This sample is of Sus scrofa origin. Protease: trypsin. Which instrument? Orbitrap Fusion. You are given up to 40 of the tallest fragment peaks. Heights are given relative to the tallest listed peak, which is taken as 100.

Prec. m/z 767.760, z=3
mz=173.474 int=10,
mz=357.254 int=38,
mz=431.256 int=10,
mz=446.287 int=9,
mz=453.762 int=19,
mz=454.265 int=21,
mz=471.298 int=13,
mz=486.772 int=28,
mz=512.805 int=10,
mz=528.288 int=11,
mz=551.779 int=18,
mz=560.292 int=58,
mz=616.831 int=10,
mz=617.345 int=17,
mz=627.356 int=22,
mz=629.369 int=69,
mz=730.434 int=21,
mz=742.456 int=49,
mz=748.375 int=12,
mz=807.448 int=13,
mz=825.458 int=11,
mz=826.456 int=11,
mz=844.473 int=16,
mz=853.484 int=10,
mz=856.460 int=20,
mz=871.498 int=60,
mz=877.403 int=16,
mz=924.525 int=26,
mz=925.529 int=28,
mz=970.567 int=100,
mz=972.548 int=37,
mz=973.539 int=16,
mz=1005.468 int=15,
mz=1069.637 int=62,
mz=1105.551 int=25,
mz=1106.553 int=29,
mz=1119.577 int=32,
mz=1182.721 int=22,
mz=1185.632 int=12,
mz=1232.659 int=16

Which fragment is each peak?
y3	357.254
y4	471.298
b9++	486.772
b10-NH3++	551.779
b10++	560.292
b11++	616.831
b6	617.345
y6	629.369
b7	730.434
y7	742.456
b8	844.473
y8-H2O	853.484
y8	871.498
y9	970.567
y10	1069.637
b10	1119.577
y11	1182.721
b11	1232.659

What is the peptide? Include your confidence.
KAVFNGLNQM[Oxidation]IVVELGTNPLK
P(correct): 99%